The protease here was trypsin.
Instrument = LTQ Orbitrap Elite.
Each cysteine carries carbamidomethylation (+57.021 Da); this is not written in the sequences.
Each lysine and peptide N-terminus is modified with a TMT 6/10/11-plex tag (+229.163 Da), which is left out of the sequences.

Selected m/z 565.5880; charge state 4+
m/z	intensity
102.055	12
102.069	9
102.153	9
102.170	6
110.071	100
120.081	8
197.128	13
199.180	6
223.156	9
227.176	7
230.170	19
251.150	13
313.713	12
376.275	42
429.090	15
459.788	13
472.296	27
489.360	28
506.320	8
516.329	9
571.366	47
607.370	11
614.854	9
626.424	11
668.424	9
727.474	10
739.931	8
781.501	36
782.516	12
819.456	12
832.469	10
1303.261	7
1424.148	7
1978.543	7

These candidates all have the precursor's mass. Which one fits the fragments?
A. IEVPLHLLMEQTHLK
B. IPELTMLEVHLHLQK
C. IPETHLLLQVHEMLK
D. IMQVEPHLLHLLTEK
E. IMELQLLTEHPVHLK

Select A (IEVPLHLLMEQTHLK).

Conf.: 0.99
Labelled peaks:
376.275 y_1 +K
489.360 y_2 +L
626.424 y_3 +H
313.713 y_3(2+)
727.474 y_4 +T
614.854 y_8(2+)
739.931 y_10(2+) +HL
472.296 b_2 +IE
571.366 b_3 +V
668.424 b_4 +P
781.501 b_5 +L
459.788 b_6(2+) +H
516.329 b_7(2+) +L
197.128 internal VP
199.180 internal LL-28
223.156 internal LH-28
227.176 internal LL
251.150 internal LH
102.055 immonium E
110.071 immonium H
230.170 intact tag